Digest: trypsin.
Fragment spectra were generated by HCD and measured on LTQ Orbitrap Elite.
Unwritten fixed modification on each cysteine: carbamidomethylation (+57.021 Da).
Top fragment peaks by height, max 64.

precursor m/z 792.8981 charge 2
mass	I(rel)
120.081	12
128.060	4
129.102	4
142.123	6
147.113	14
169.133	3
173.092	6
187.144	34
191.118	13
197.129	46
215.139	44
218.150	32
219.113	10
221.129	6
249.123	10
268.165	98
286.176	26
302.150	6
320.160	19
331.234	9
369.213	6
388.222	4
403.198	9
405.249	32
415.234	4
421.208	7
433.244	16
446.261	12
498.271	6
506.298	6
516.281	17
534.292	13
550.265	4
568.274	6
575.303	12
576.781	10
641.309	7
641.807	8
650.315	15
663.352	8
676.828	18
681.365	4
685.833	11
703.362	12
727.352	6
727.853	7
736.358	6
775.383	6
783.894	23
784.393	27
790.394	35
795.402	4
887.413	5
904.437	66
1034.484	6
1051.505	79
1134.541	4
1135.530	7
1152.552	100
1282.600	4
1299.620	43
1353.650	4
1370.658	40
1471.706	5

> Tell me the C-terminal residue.
K, that is, lysine.

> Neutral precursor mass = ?
By the relation M = (m/z − 1.00728) × 2, M is 1583.782 Da.

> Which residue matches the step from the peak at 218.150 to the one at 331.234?
With a residue mass of 113.084, leucine or isoleucine (L/I) matches the gap of 113.084.

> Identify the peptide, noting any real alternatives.
1. LTAFTFNSQEDIAK 99%

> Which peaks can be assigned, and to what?
120.081 imm F, 129.102 y1-18, 147.113 y1, 173.092 internal-TA, 187.144 a2, 191.118 internal-AF-28, 197.129 b2-18, 215.139 b2, 218.150 y2, 219.113 internal-AF, 221.129 internal-FT-28, 249.123 internal-FT, 268.165 b3-18, 286.176 b3, 302.150 internal-TAF-18, 320.160 internal-TAF, 331.234 y3, 405.249 a4, 415.234 b4-18, 421.208 internal-TAFT, 433.244 b4, 446.261 y4, 506.298 a5, 516.281 b5-18, 534.292 b5, 575.303 y5, 576.781 y10^2+, 641.309 y11-18^2+, 641.807 y11-17^2+, 650.315 y11^2+, 663.352 b6-18, 676.828 y12-18^2+, 681.365 b6, 685.833 y12^2+, 703.362 y6, 727.352 y13-18^2+, 727.853 y13-18^2+ iso1, 736.358 y13^2+, 783.894 parent-18^2+, 784.393 parent-18^2+ iso1, 790.394 y7, 795.402 b7, 887.413 y8-17, 904.437 y8, 1034.484 y9-17, 1051.505 y9, 1134.541 y10-18, 1135.530 y10-17, 1152.552 y10, 1282.600 y11-17, 1299.620 y11, 1370.658 y12, 1471.706 y13

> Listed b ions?
b2, b3, b4, b5, b6 and b7.

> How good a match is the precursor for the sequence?
The mass error is -0.9 ppm, as the calculated m/z is 792.8988.

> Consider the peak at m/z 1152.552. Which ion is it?
m/z 1152.552 is due to y10, that is, the last 10 residues (TFNSQEDIAK), charge 1+.

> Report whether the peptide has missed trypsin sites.
Missed sites: 0.